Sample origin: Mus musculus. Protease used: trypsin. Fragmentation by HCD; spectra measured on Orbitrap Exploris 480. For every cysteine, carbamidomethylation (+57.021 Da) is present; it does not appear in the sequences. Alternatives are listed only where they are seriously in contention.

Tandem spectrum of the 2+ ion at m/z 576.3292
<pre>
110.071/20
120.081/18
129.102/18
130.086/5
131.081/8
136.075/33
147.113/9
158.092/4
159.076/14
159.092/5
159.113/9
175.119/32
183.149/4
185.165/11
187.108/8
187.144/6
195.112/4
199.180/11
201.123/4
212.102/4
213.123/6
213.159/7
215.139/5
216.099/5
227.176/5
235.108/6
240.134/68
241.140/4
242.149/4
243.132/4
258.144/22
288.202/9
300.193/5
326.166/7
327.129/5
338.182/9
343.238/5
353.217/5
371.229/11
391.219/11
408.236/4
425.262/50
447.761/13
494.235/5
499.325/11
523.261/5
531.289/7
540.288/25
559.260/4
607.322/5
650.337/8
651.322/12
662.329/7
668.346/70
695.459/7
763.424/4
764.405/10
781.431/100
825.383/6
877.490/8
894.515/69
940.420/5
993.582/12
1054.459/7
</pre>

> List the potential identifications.
ASVLLQDHIR - confident

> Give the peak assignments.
{"y1": 175.12, "y2": 288.20, "y3": 425.26, "y4": 540.29, "y5": 668.35, "y6": 781.43, "y6^2": 391.22, "y7": 894.52, "y7^2": 447.76, "y8": 993.58, "b2": 159.08, "b3": 258.14, "b4": 371.23, "y1-NH3": 158.09, "y3-NH3": 408.24, "y4-NH3": 523.26, "y5-H2O": 650.34, "y5-NH3": 651.32, "y5-NH3^2": 326.17, "y6-H2O": 763.42, "y6-NH3": 764.41, "y7-NH3": 877.49, "b3-H2O": 240.13, "b4-H2O": 353.22, "a2": 131.08, "int SV-CO": 159.11, "int VL-CO": 185.17, "int SV": 187.11, "int LL-CO": 199.18, "int VL": 213.16, "int LL": 227.18, "int LQ": 242.15, "int SVL": 300.19, "int LQDH": 494.24, "immonium H": 110.07}

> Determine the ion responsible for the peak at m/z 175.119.
m/z 175.119 is labelled y1, which refers to the last residue (R), charge 1+.

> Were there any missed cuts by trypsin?
Count: 0.

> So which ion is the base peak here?
That's y6 at m/z 781.431, in other words the last 6 residues (LQDHIR), charge 1+.

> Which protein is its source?
Atlastin-3 (Atl3, Q91YH5), residues 47 to 56.